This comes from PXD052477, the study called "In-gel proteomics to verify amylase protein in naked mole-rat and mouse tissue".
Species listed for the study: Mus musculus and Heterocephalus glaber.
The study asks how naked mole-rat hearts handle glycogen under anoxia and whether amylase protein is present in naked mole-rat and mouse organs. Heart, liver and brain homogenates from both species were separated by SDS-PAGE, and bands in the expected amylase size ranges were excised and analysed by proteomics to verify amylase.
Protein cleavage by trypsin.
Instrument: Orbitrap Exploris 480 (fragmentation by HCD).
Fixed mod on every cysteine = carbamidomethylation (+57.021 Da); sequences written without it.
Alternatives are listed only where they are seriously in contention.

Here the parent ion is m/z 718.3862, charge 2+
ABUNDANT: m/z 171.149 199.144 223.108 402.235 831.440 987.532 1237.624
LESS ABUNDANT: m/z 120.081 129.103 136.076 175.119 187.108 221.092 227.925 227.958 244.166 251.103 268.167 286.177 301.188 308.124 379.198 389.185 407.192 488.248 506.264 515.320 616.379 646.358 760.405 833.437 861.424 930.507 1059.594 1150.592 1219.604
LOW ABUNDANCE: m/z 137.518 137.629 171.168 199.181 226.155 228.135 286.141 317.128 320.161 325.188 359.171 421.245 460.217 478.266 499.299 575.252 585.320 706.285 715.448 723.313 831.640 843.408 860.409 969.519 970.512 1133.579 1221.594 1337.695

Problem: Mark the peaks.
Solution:
ion	m/z
y2	244.166
y3	301.188
y4	402.235
y5	515.320
y6	646.358
y7	760.405
y8	831.440
y9	930.507
y10	987.532
y11	1150.592
y12	1237.624
b2	199.144
b3	286.177
b5	506.264
y1-18	129.103
y2-18	226.155
y10-18	969.519
y10-17	970.512
y12-18	1219.604
b3-18	268.167
b5-18	488.248
a2	171.149
a5	478.266
int VS	187.108
int YG	221.092
int SY-28	223.108
int GVA	228.135
int SY	251.103
int SYG	308.124
int ANM	317.128
int YGV	320.161
int VSYG	407.192
imm. Y	136.076

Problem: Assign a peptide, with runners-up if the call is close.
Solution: VVSYGVANMLTGPK (prob. 99%)

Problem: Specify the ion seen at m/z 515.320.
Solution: The annotation at m/z 515.320 is y5, which stands for the last 5 residues (LTGPK), charge 1+.

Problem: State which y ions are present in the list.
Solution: y2, y3, y4, y5, y6, y7, y8, y9, y10, y11 and y12.

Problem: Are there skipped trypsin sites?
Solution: Count: 0.

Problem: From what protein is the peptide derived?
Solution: Synaptic vesicle membrane protein VAT-1 homolog (Vat1, A0AAX6RFJ1, Heterocephalus glaber), residues 278 to 291 (shared; other genes: 1).